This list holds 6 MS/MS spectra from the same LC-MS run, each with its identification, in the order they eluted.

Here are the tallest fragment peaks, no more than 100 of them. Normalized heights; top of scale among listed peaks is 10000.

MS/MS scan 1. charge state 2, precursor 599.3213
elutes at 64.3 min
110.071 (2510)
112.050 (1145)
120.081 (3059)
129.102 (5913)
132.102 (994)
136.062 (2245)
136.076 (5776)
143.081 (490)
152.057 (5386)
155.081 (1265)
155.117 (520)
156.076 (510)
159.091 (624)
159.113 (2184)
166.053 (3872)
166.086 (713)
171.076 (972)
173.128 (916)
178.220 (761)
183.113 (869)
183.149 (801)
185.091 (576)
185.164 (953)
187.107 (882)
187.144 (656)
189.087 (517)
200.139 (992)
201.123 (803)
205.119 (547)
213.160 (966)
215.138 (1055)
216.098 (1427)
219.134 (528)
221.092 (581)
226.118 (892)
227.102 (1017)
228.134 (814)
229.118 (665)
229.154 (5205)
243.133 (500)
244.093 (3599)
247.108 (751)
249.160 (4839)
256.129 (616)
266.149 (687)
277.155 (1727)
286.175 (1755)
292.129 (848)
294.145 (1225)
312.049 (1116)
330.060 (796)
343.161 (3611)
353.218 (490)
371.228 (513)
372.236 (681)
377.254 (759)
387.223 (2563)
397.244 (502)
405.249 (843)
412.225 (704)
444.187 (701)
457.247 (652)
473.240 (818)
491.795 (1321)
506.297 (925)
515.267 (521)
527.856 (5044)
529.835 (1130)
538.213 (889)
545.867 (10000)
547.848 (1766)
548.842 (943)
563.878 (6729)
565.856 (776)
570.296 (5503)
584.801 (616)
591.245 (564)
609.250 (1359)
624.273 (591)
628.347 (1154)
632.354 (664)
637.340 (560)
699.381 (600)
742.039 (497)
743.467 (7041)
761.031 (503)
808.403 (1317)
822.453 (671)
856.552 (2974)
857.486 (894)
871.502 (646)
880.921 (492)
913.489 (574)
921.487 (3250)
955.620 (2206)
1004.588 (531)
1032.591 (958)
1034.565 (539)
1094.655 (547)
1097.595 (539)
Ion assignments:
136.076  imm(Y)
570.296  y5
249.160  a2
166.053  y1
921.487  y8
110.071  imm(H)
277.155  b2
808.403  y7
628.347  b5
215.138  y2-CH4SO
1032.591  b9
506.297  y5-CH4SO
857.486  y8-CH4SO
405.249  internal PPPI
473.240  y4
822.453  b7
1034.565  y9
1004.588  a9
Peptide call: YLLTHPPPIM(+15.99), almost certain, 99%

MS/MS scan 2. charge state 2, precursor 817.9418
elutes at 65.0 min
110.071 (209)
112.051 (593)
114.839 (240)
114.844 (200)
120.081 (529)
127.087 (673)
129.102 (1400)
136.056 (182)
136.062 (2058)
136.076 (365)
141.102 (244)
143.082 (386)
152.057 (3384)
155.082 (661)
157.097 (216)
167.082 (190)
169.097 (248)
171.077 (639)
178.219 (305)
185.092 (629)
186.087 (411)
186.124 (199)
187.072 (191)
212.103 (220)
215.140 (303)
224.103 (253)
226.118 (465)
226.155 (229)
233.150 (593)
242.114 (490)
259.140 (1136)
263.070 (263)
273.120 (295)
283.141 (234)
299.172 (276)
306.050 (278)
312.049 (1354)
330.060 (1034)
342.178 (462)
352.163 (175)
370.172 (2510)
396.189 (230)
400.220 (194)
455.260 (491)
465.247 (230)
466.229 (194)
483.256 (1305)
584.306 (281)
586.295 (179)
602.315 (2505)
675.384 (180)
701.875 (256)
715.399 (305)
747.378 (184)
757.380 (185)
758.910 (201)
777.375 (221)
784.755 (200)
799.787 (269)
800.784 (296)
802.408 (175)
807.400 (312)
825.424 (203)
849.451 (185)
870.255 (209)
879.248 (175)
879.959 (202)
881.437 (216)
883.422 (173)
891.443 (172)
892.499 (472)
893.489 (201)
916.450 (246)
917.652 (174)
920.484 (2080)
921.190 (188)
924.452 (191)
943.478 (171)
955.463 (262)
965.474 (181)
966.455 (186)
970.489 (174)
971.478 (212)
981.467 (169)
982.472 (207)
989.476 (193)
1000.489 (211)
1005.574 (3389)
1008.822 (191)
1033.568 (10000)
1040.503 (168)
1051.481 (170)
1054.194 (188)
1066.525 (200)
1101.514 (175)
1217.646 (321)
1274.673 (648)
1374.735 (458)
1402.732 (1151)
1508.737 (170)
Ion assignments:
1033.568  b9
1005.574  a9
370.172  internal PSGQ
602.315  y6
920.484  b8
483.256  internal PSGQL
1402.732  b13
1274.673  b12
233.150  y2
242.114  internal PSG
1374.735  a13
136.076  imm(Y)
1217.646  b11
715.399  y7
215.140  y2-H2O
273.120  internal SGQ
584.306  y6-H2O
299.172  internal GQL
701.875  b13^2
224.103  internal PSG-H2O
400.220  y4-H2O
849.451  b7
675.384  b5
943.478  y10-NH3
Peptide call: LLRYESSALPSGQLT, almost certain, 99%

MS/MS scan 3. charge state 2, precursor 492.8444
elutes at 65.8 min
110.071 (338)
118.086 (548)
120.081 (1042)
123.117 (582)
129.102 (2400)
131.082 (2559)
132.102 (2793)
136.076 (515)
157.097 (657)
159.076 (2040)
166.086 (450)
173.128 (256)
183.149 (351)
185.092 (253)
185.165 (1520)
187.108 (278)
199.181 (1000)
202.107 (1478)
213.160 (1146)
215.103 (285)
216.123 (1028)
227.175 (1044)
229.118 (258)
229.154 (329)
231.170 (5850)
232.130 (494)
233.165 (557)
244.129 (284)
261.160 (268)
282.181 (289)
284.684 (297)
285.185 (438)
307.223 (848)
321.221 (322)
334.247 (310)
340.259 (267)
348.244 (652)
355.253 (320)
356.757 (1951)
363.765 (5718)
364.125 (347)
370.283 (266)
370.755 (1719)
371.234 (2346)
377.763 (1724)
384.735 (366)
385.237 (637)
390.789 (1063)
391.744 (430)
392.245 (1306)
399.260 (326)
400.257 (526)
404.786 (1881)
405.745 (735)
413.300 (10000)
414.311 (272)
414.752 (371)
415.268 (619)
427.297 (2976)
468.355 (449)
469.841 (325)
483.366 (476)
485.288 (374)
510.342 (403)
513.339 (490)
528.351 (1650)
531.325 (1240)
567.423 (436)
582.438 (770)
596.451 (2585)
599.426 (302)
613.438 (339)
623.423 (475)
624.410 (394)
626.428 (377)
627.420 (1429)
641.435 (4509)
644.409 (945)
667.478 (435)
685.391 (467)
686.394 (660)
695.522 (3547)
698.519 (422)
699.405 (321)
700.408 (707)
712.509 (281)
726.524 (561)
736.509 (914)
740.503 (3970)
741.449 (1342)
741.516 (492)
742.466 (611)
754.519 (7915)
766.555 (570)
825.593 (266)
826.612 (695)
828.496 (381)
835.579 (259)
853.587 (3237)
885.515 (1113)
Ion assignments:
754.519  b7
231.170  y2
641.435  b6
853.587  b8
427.297  b8^2
132.102  y1
131.082  a2
159.076  b2
377.763  b7^2
528.351  b5
213.160  y2-H2O
736.509  b7-H2O
826.612  y7
415.268  b4
726.524  a7
483.366  internal KKIL
623.423  b6-H2O
468.355  internal KILI
698.519  y6
510.342  b5-H2O
624.410  b6-NH3
613.438  a6
321.221  b6^2
340.259  internal ILI
825.593  a8
370.283  internal KKI
835.579  b8-H2O
Peptide call: SAKKILIVI, almost certain, 99%

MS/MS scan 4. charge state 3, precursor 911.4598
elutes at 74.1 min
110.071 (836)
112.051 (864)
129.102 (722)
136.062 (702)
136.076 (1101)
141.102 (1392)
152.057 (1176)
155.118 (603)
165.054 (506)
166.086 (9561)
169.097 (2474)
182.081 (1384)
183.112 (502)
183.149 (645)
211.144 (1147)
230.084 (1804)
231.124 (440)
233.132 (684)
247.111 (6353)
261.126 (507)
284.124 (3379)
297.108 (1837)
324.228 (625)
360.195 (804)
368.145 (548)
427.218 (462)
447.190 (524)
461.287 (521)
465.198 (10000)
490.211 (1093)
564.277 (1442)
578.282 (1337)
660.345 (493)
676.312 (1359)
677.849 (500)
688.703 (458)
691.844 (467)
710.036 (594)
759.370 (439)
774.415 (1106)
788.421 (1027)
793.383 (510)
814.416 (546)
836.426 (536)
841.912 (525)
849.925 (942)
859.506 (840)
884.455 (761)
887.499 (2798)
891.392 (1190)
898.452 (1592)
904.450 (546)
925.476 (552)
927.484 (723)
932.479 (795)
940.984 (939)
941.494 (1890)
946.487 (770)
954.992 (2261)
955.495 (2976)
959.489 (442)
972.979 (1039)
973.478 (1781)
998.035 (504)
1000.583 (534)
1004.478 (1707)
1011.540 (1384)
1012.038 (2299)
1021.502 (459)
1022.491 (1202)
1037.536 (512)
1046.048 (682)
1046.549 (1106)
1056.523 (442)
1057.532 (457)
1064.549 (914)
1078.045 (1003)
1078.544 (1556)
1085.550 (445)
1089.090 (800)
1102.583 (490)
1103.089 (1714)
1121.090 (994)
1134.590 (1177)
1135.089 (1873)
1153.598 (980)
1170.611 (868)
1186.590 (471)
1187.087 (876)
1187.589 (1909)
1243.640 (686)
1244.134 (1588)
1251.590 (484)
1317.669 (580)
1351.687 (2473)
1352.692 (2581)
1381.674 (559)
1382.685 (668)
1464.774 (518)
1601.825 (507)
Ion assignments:
465.198  y4
247.111  b2
284.124  internal PAD
1352.692  y12 iso1
1351.687  y12
1187.589  y21^2 iso1
1135.089  b20^2 iso1
297.108  y2
973.478  b17^2 iso1
1244.134  y22^2 iso1
1078.544  b19^2 iso1
564.277  internal PTLDH
182.081  y1
578.282  y5
1022.491  y9-H2O
1134.590  b20^2
136.076  imm(Y)
972.979  b17^2
788.421  y7
1078.045  b19^2
1153.598  y10
1187.087  y21^2
110.071  imm(H)
360.195  b3
1243.640  y22^2
1382.685  b12 iso1
324.228  internal PII
1381.674  b12
925.476  y8
368.145  y3
904.450  b16^2
447.190  y4-H2O
461.287  internal HPII
1464.774  y13
1601.825  y14
183.112  b2-CH4SO
427.218  internal PTLD
1021.502  b18^2
1085.550  y19-NH3^2
759.370  b7
Peptide call: VM(+15.99)IGENVDEKHLPTLDHPIIPADY, almost certain, 99%

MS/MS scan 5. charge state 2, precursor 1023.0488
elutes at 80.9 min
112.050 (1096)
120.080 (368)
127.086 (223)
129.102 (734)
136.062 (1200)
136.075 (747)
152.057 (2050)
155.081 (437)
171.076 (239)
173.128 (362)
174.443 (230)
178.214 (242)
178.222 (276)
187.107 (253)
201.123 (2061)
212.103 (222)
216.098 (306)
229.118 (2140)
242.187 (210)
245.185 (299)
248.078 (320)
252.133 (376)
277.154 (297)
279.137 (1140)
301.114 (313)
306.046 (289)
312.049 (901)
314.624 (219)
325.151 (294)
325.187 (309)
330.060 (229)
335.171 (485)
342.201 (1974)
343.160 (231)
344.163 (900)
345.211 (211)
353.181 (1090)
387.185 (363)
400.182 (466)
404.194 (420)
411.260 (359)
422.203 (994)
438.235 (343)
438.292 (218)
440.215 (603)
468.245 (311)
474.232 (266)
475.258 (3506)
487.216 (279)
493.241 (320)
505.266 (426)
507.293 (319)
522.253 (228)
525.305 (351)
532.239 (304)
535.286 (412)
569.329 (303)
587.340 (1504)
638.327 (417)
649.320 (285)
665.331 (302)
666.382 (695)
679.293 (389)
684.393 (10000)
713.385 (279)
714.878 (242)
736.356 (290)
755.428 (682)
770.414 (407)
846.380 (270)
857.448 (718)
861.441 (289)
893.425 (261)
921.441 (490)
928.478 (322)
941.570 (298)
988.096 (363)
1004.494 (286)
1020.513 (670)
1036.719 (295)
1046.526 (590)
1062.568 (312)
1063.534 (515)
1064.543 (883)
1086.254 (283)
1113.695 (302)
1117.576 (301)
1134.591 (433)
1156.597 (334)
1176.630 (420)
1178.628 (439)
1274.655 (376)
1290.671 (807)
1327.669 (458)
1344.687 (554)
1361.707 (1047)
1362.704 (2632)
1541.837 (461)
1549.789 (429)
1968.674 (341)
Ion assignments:
684.393  y7
229.118  b2
201.123  a2
342.201  b3
587.340  y6
353.181  internal PPGT
1361.707  b13
1290.671  b12
136.075  imm(Y)
857.448  b17^2
666.382  y7-H2O
755.428  y8
440.215  internal PPGTS
1046.526  b10-NH3
1344.687  b13-NH3
1063.534  b10
505.266  b4
1176.630  b11
252.133  internal PPG
569.329  y6-H2O
245.185  y2
736.356  b7
649.320  b6
343.160  internal PGTS
Peptide call: DILYSGSQKALNAPPGTSLI, almost certain, 99%

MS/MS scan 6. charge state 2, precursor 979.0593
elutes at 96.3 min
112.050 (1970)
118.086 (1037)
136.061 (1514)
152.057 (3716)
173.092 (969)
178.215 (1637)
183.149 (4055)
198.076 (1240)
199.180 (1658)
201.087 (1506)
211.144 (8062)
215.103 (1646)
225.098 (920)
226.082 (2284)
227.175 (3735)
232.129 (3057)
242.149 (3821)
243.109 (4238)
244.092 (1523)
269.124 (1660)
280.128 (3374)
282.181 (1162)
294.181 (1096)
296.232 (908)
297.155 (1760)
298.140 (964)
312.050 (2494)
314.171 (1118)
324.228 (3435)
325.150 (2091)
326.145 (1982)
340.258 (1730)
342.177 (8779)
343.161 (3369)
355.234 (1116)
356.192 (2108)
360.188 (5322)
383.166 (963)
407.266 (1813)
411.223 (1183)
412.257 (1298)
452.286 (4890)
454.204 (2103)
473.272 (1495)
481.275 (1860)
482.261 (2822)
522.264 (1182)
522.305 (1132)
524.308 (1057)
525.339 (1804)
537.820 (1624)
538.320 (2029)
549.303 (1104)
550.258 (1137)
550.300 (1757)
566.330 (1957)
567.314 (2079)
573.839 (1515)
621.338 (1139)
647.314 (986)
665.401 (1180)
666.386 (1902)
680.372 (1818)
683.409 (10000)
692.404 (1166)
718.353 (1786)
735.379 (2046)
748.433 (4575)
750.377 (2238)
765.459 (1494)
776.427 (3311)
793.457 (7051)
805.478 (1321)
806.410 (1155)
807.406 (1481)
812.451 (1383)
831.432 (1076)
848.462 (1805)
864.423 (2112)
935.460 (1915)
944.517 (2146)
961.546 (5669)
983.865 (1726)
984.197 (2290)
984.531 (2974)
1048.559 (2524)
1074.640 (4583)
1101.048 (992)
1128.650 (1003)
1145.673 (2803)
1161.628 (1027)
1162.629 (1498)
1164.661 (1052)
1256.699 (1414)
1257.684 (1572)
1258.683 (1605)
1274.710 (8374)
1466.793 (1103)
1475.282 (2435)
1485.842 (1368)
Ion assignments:
683.409  y6
342.177  y3-H2O
1274.710  b14
793.457  b9
961.546  b11
360.188  y3
452.286  internal PLIQ
1074.640  b12
242.149  internal IAG
227.175  b2
324.228  internal PLI
280.128  internal AEP-H2O
343.161  y3-NH3
776.427  b9-NH3
232.129  y2
482.261  internal PALAE
1145.673  b13
944.517  b11-NH3
356.192  internal IQN
326.145  internal GPGN
566.330  internal PLIQN
666.386  y6-NH3
525.339  b6
550.300  internal PGNPAL
340.258  b3
269.124  internal PGN
199.180  a2
215.103  y2-NH3
1258.683  b14-NH3 iso1
1257.684  b14-NH3
473.272  y4
765.459  a9
1256.699  b14-H2O
812.451  y7
411.223  internal LAEP
282.181  internal PAL
314.171  internal LAE
355.234  internal LIQ
1164.661  y11
118.086  y1
1128.650  b13-NH3
298.140  internal AEP
Peptide call: ILIAGGPGNPALAEPLIQNV, almost certain, 99%

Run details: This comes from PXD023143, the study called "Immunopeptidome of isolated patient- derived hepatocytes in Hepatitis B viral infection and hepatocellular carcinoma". Taxon: Homo sapiens. Was there a digestion step? No, the peptides were measured without protease treatment. The instrument in this experiment was Orbitrap Fusion Lumos; ions were fragmented by HCD.